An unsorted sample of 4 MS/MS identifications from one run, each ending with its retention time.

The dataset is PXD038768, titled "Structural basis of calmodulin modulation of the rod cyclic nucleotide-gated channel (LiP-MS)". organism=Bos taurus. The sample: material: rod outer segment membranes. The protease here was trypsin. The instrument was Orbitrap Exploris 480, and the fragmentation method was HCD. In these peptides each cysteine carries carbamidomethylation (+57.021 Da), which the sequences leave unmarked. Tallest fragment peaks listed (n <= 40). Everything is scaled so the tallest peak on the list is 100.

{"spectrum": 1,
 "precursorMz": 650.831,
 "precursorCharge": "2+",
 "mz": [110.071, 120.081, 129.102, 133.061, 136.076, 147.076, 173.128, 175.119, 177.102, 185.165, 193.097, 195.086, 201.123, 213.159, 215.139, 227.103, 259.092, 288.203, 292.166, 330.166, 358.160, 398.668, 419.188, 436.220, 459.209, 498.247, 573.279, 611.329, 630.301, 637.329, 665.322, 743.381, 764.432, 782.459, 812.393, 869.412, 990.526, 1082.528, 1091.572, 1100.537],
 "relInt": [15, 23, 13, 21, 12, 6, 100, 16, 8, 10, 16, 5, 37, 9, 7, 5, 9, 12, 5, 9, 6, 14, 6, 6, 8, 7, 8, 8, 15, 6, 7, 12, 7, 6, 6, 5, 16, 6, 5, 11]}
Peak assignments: {"133.061": "y(1) +N", "436.220": "y(4) +FGV", "573.279": "y(5) +H", "630.301": "y(6) +G", "743.381": "y(7) +L", "1100.537": "y(10) +EEV", "201.123": "b(2) +TV", "330.166": "b(3) +E", "459.209": "b(4) +E", "419.188": "y(4)-NH3", "1082.528": "y(10)-H2O", "173.128": "a(2)", "185.165": "VL-CO internal", "195.086": "GH internal", "213.159": "VL internal", "259.092": "EE internal", "358.160": "VEE internal", "110.071": "imm. H", "120.081": "imm. F"}
Best hit: TVEEVLGHFGVN
How sure: very high, 99%
RT: 94.2 min

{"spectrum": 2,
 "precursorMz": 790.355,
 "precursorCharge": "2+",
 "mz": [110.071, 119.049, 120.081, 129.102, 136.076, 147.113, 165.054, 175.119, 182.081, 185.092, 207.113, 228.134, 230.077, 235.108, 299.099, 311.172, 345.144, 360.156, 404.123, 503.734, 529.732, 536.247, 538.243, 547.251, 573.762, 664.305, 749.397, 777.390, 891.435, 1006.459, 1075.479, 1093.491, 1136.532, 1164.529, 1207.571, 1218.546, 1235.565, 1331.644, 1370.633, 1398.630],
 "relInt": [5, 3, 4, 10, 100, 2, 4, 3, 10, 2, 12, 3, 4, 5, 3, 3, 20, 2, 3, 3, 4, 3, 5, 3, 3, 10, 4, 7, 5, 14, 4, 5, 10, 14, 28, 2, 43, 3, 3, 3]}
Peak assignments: {"182.081": "y(1) +Y", "345.144": "y(2) +Y", "536.247": "b(4)", "664.305": "b(5) +Q", "777.390": "b(6) +L", "891.435": "b(7) +N", "1006.459": "b(8) +D", "503.734": "b(8)(2+)", "1093.491": "b(9) +S", "547.251": "b(9)(2+)", "1164.529": "b(10) +A", "1235.565": "b(11) +A", "1398.630": "b(12) +Y", "1075.479": "b(9)-H2O", "538.243": "b(9)-H2O(2+)", "573.762": "b(10)-H2O(2+)", "1218.546": "b(11)-NH3", "749.397": "a(6)", "1136.532": "a(10)", "1207.571": "a(11)", "1370.633": "a(12)", "207.113": "AY-CO internal", "228.134": "LN internal", "230.077": "ND internal", "235.108": "AY internal", "136.076": "imm. Y"}
Best hit: SREYQLNDSAAYY
How sure: very high, 99%
RT: 62.8 min

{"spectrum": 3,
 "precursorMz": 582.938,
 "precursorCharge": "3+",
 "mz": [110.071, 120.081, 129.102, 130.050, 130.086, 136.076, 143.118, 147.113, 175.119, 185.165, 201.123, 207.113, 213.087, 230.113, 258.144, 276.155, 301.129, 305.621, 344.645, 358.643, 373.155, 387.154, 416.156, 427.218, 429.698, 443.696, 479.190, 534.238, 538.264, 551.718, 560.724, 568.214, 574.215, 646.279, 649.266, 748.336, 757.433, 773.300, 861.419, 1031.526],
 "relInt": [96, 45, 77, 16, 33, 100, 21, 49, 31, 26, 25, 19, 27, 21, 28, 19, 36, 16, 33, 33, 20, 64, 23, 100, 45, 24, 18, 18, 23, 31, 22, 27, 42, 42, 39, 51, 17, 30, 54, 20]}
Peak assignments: {"147.113": "y(1) +K", "276.155": "y(2) +E", "534.238": "y(4) +EE", "649.266": "y(5) +D", "748.336": "y(6) +V", "861.419": "y(7) +L", "1031.526": "y(9) +GI", "301.129": "b(2) +YH", "416.156": "b(3) +D", "358.643": "b(5)(2+) +YH", "773.300": "b(6) +G", "387.154": "b(6)(2+)", "443.696": "b(7)(2+) +I", "129.102": "y(1)-H2O", "130.086": "y(1)-NH3", "258.144": "y(2)-H2O", "110.071": "imm. H", "136.076": "imm. Y"}
Best hit: YHDYHGILVDEEEK
How sure: very high, 99%
RT: 54.7 min

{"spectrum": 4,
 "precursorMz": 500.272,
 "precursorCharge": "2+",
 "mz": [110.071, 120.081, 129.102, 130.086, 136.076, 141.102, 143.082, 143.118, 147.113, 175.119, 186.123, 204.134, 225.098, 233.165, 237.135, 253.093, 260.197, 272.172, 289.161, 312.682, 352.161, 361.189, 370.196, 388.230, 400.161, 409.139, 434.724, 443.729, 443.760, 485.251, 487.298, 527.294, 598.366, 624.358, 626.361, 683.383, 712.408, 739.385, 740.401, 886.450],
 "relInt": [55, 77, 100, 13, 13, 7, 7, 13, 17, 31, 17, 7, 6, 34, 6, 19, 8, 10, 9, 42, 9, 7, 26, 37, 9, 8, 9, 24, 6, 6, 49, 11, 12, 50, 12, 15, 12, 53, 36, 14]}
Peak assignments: {"175.119": "y(1) +R", "289.161": "y(2) +N", "388.230": "y(3) +V", "487.298": "y(4) +V", "624.358": "y(5) +H", "312.682": "y(5)(2+)", "739.385": "y(6) +D", "370.196": "y(6)(2+)", "886.450": "y(7) +F", "443.729": "y(7)(2+)", "361.189": "y(6)-H2O(2+)", "434.724": "y(7)-H2O(2+)", "233.165": "a(2)", "225.098": "DH-CO internal", "237.135": "HV internal", "253.093": "DH internal", "352.161": "DHV internal", "400.161": "FDH internal", "110.071": "imm. H", "120.081": "imm. F"}
Best hit: LFDHVVNR
How sure: very high, 99%
RT: 46.5 min